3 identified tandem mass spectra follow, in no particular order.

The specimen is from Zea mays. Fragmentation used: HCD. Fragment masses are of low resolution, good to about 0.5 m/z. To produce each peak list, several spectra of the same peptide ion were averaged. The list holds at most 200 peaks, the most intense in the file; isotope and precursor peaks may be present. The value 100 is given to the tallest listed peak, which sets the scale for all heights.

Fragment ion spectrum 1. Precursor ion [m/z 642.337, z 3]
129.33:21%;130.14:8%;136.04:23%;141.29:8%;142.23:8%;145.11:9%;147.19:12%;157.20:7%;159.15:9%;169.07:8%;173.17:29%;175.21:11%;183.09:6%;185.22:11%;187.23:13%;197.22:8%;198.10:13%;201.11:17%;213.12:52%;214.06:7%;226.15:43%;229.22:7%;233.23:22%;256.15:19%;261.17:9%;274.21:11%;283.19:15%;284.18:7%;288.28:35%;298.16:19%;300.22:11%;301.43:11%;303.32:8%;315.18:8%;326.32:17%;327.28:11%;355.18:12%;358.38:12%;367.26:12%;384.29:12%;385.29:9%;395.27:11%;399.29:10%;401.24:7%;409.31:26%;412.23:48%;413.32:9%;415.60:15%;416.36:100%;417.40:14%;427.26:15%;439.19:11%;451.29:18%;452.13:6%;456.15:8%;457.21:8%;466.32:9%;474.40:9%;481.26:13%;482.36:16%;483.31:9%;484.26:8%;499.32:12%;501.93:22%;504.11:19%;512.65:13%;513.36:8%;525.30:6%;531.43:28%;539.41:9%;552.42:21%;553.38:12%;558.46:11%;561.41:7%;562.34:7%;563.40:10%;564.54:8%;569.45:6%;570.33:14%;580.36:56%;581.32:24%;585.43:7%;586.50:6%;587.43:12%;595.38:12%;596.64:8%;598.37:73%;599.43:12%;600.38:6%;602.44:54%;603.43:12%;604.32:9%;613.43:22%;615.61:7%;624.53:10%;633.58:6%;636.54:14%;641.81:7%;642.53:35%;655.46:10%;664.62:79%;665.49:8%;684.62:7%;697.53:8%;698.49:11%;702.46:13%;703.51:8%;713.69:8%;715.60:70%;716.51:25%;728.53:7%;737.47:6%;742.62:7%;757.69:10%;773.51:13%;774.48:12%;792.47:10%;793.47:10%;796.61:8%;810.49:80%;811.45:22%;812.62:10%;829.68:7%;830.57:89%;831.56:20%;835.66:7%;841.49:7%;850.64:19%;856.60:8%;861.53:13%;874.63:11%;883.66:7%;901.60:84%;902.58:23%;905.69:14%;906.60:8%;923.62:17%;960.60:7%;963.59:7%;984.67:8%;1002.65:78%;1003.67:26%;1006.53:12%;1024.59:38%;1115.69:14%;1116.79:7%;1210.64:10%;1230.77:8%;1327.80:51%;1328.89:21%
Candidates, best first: {"PQGESVPDITADLADLRK": 0.99}
Assigned peaks: 147.19 is y1 | 226.15 is b2 | 283.19 is b3 | 303.32 is y2 | 384.29 is a4 | 395.27 is b4-NH3 | 412.23 is b4 | 413.32 is b4 13C | 416.36 is y3 | 417.40 is y3 13C | 481.26 is b5-H2O | 499.32 is b5 | 501.93 is y9^2 | 531.43 is y4 | 558.46 is y10^2 | 570.33 is a6 | 580.36 is b6-H2O | 585.43 is y5-NH3 | 598.37 is b6 | 599.43 is b6 13C | 602.44 is y5 | 603.43 is y5 13C | 636.54 is prec-H2O^3 | 664.62 is y12^2 | 697.53 is y6-H2O | 715.60 is y6 | 716.51 is y6 13C | 757.69 is y14^2 | 792.47 is b8-H2O | 810.49 is b8 | 811.45 is b8 13C | 830.57 is y7 | 831.56 is y7 13C | 841.49 is y16-H2O^2 | 850.64 is y16^2 | 883.66 is y8-H2O | 901.60 is y8 | 902.58 is y8 13C | 923.62 is b9 | 1002.65 is y9 | 1003.67 is y9 13C | 1006.53 is b10-H2O | 1024.59 is b10 | 1115.69 is y10 | 1116.79 is y10 13C | 1210.64 is b12 | 1230.77 is y11 | 1327.80 is y12 | 1328.89 is y12 13C

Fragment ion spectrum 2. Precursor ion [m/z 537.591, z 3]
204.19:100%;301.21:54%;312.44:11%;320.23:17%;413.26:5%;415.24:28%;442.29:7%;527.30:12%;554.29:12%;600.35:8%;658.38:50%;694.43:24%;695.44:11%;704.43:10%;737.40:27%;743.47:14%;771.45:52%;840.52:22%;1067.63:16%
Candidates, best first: {"NEYHNLFNFIN[Deamidated]GK": 0.85}
Assigned peaks: 204.19 is y2 | 301.21 is y3-H2O | 415.24 is y4-NH3 | 527.30 is b4-NH3 | 658.38 is b5 | 704.43 is b11^2 | 743.47 is a6 | 771.45 is b6 | 840.52 is y7 | 1067.63 is y9

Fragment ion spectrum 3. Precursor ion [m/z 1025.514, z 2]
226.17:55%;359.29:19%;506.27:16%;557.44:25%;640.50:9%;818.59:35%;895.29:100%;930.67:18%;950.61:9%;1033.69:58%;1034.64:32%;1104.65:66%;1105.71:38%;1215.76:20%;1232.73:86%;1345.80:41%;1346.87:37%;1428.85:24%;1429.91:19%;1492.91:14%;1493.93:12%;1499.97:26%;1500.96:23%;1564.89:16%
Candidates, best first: {"NFPQAM[Oxidation]IQASQAMISLQR": 0.90}
Assigned peaks: 359.29 is b3 | 818.59 is y7 | 895.29 is y16^2 | 1033.69 is y9 | 1034.64 is y9 13C | 1104.65 is y10 or b10 | 1215.76 is y11-NH3 or b11-NH3 | 1232.73 is y11 | 1345.80 is y12 | 1346.87 is y12 13C | 1492.91 is y13 | 1493.93 is y13 13C